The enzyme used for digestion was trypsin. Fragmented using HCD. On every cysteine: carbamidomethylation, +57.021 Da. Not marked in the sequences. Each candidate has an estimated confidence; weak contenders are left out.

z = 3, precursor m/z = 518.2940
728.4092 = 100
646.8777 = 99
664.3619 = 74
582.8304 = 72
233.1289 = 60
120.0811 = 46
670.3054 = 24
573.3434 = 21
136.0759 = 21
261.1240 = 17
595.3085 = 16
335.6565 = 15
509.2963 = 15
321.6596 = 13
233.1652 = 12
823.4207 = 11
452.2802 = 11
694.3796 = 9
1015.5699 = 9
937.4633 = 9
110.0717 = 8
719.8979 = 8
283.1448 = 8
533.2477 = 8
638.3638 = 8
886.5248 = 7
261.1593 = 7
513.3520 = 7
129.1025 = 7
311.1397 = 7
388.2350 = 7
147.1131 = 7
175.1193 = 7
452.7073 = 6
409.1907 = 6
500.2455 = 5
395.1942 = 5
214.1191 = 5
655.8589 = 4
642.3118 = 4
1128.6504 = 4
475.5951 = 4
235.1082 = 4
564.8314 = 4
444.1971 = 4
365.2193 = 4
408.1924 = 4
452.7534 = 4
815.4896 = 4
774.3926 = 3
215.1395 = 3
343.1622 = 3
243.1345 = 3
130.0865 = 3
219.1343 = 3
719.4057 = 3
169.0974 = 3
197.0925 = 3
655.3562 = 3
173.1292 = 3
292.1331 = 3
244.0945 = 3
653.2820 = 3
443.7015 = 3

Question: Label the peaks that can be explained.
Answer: 147.11: y1; 513.35: y4; 452.28: y7^2+; 573.34: y9^2+; 646.88: y10^2+; 728.41: y11^2+; 261.12: b2; 408.19: b3; 129.10: y1-H2O; 130.09: y1-NH3; 815.49: y6-NH3; 886.52: y7-NH3; 1015.57: y8-NH3; 1128.65: y9-NH3; 564.83: y9-NH3^2+; 638.36: y10-NH3^2+; 719.41: y11-H2O^2+; 719.90: y11-NH3^2+; 233.13: a2; 215.14: int LE-CO; 233.17: int FL-CO; 235.11: int AY; 243.13: int LE; 261.16: int FL; 283.14: int YF-CO; 311.14: int YF; 120.08: imm. F; 136.08: imm. Y

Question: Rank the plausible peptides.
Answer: PYFLEAYRPIRK (high, 99%)

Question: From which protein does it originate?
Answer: Transitional endoplasmic reticulum ATPase (VCP, P55072), residues 137 to 148.